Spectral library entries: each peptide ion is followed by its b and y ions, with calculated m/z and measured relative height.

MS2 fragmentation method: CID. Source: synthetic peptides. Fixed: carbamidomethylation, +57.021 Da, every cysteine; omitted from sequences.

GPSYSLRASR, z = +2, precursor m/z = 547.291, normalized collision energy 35
155.081	34	b2
175.119	757	y1
242.114	326	b3
262.151	270	y2
333.188	648	y3
345.206	315	y6(2+)
405.177	147	b4
426.738	446	y7(2+)
460.235	183	b9(2+)
470.254	650	y8(2+)
489.289	181	y4
492.209	148	b5
518.780	713	y9(2+)
602.373	139	y5
605.293	85	b6
689.405	300	y6
761.394	486	b7
832.431	369	b8
852.469	151	y7
919.463	999	b9
939.501	207	y8

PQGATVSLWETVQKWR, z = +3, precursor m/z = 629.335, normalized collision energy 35
181.103	1	y2(2+)
226.119	55	b2
245.150	3	y3(2+)
283.140	14	b3
309.180	6	y4(2+)
354.177	16	b4
358.714	9	y5(2+)
361.198	44	y2
409.238	50	y6(2+)
455.225	6	b5
473.759	16	y7(2+)
489.293	32	y3
554.293	25	b6
566.799	27	y8(2+)
617.352	145	y4
623.341	125	y9(2+)
641.325	6	b7
666.857	55	y10(2+)
716.391	66	y11(2+)
716.420	66	y5
754.409	24	b8
763.404	5	b14(2+)
766.915	95	y12(2+)
802.433	59	y13(2+)
817.468	50	y6
830.944	999	y14(2+)
856.444	6	b15(2+)
894.973	195	y15(2+)
940.489	9	b9
946.510	46	y7
1069.531	10	b10
1132.590	23	y8
1170.579	3	b11
1245.674	3	y9
1269.647	2	b12
1332.706	3	y10
1397.706	2	b13

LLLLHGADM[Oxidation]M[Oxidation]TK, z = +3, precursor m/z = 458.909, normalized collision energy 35
147.113	7	y1
227.175	831	b2
248.160	7	y2
271.619	1	y4(2+)
295.705	42	b5(2+)
324.216	7	b6(2+)
329.133	14	y5(2+)
340.259	73	b3
359.734	21	b7(2+)
364.651	70	y6(2+)
393.162	47	y7(2+)
395.196	13	y3
417.248	28	b8(2+)
453.344	1	b4
461.691	133	y8(2+)
490.765	2	b9(2+)
518.234	363	y9(2+)
564.283	6	b10(2+)
590.402	26	b5
614.807	5	b11(2+)
631.318	999	y11(2+)
647.424	3	b6
657.258	61	y5
718.461	7	b7
728.295	19	y6
785.317	119	y7
833.488	1	b8
922.376	11	y8
980.523	1	b9
1035.460	1	y9

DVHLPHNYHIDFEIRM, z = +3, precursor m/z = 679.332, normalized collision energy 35
215.103	2	b2
233.126	1	b4(2+)
306.159	11	y2
348.181	5	y5(2+)
350.182	23	b6(2+)
352.162	188	b3
405.694	3	y6(2+)
407.204	13	b7(2+)
419.243	95	y3
462.236	3	y7(2+)
465.246	112	b4
488.735	9	b8(2+)
530.766	49	y8(2+)
548.286	41	y4
557.265	97	b9(2+)
562.298	7	b5
612.298	21	y9(2+)
613.807	44	b10(2+)
669.319	42	y10(2+)
671.320	26	b11(2+)
695.354	80	y5
699.357	10	b6
737.848	126	y11(2+)
744.855	8	b12(2+)
786.375	999	y12(2+)
809.376	94	b13(2+)
810.381	155	y6
813.400	13	b7
842.917	231	y13(2+)
865.918	5	b14(2+)
911.446	67	y14(2+)
923.466	93	y7
943.968	6	b15(2+)
976.464	29	b8
1060.524	36	y8
1113.522	5	b9
1223.588	17	y9
1226.607	1	b10
1337.631	26	y10
1341.633	1	b11
1474.690	1	y11
1571.742	2	y12

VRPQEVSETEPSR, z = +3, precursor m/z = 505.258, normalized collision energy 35
175.119	13	y1
177.118	2	b3(2+)
180.106	16	y3(2+)
241.148	3	b4(2+)
244.627	20	y4(2+)
256.177	64	b2
262.151	14	y2
295.151	59	y5(2+)
305.669	62	b5(2+)
353.230	10	b3
355.203	503	b6(2+)
359.204	720	y3
398.719	237	b7(2+)
403.188	144	y7(2+)
452.722	63	y8(2+)
463.241	418	b8(2+)
481.288	31	b4
488.246	273	y4
513.764	258	b9(2+)
517.243	7	y9(2+)
578.286	999	b10(2+)
581.273	1	y10(2+)
589.294	350	y5
610.331	141	b5
626.812	22	b11(2+)
629.799	173	y11(2+)
670.328	20	b12(2+)
707.850	19	y12(2+)
709.399	199	b6
718.337	96	y6
796.431	64	b7
805.369	269	y7
904.437	2	y8
925.474	48	b8
1026.521	7	b9
1033.480	2	y9
1155.564	3	b10

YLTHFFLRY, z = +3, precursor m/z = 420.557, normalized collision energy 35
182.081	19	y1
226.137	2	y3(2+)
258.134	10	b4(2+)
277.155	123	b2
299.671	5	y4(2+)
331.668	14	b5(2+)
338.182	14	y2
373.205	69	y5(2+)
378.202	5	b3
441.735	44	y6(2+)
451.266	59	y3
492.259	999	y7(2+)
515.261	29	b4
539.795	62	b8(2+)
548.801	320	y8(2+)
598.335	56	y4
662.330	2	b5
745.403	70	y5
809.398	1	b6
882.462	1	y6
983.510	1	y7

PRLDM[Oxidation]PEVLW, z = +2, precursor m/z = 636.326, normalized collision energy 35
205.097	158	y1
254.161	22	b2
315.157	6	b5(2+)
318.181	304	y2
363.684	8	b6(2+)
367.245	13	b3
417.250	18	y3
428.205	244	b7(2+)
477.739	927	b8(2+)
482.272	146	b4
534.281	999	b9(2+)
546.292	7	y4
629.308	158	b5
643.345	52	y5
726.360	12	b6
790.380	59	y6
855.403	154	b7
905.407	1	y7
954.471	699	b8
1018.491	9	y8
1067.555	511	b9
1174.593	1	y9

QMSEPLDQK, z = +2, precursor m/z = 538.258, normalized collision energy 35
252.145	1	y4(2+)
260.106	40	b2
275.171	130	y2
300.671	10	y5(2+)
347.138	8	b3
365.193	6	y6(2+)
390.198	95	y3
408.709	45	y7(2+)
474.229	7	y8(2+)
476.181	30	b4
503.282	18	y4
573.234	1	b5
600.335	999	y5
686.318	6	b6
729.378	51	y6
801.345	95	b7
816.410	177	y7
929.403	12	b8
947.450	7	y8

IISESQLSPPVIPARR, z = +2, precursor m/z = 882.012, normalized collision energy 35
314.207	15	b3
331.220	9	y2
402.257	16	y3
443.250	26	b4
453.288	97	y8(2+)
496.804	52	y9(2+)
499.310	166	y4
530.282	39	b5
553.346	99	y10(2+)
612.394	78	y5
617.375	28	y11(2+)
658.341	105	b6
660.891	999	y12(2+)
711.462	35	y6
725.412	96	y13(2+)
768.928	299	y14(2+)
771.425	82	b7
808.515	128	y7
825.470	98	y15(2+)
858.457	181	b8
905.568	383	y8
955.509	19	b9
992.600	179	y9
1052.562	16	b10
1105.684	78	y10
1151.631	44	b11
1233.743	25	y11
1264.715	40	b12
1320.775	14	y12
1361.767	10	b13
1432.805	29	b14
1449.817	4	y13
1536.849	12	y14
1588.906	325	b15
1649.933	2	y15

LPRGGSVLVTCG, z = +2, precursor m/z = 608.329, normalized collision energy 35
211.144	6	b2
236.070	230	y2
334.198	7	b7(2+)
337.118	464	y3
367.245	13	b3
390.740	17	b8(2+)
424.267	4	b4
436.186	101	y4
440.274	67	b9(2+)
490.798	108	b10(2+)
503.261	10	y10(2+)
549.270	90	y5
551.787	37	y11(2+)
568.320	20	b6
570.813	282	b11(2+)
648.339	8	y6
667.389	150	b7
735.371	3	y7
780.473	300	b8
792.392	2	y8
849.413	23	y9
879.541	999	b9
980.589	390	b10
1005.515	6	y10
1102.567	2	y11
1140.619	1	b11

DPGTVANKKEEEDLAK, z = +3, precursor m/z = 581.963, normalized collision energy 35
166.121	1	y3(2+)
213.087	32	b2
218.150	33	y2
270.108	44	b3
288.155	6	y5(2+)
331.234	345	y3
371.156	120	b4
392.203	4	b8(2+)
417.198	35	y7(2+)
446.261	56	y4
456.251	54	b9(2+)
470.225	78	b5
481.245	169	y8(2+)
520.772	45	b10(2+)
541.262	95	b6
545.293	183	y9(2+)
575.304	144	y5
585.293	4	b11(2+)
602.314	90	y10(2+)
637.833	293	y11(2+)
649.815	393	b12(2+)
655.305	29	b7
687.367	726	y12(2+)
704.346	122	y6
707.328	504	b13(2+)
737.891	437	y13(2+)
763.870	62	b14(2+)
766.402	999	y14(2+)
783.400	23	b8
799.389	226	b15(2+)
814.928	18	y15(2+)
833.389	164	y7
911.495	25	b9
961.484	52	y8
1040.537	4	b10
1089.579	4	y9
1203.622	3	y10
1274.659	2	y11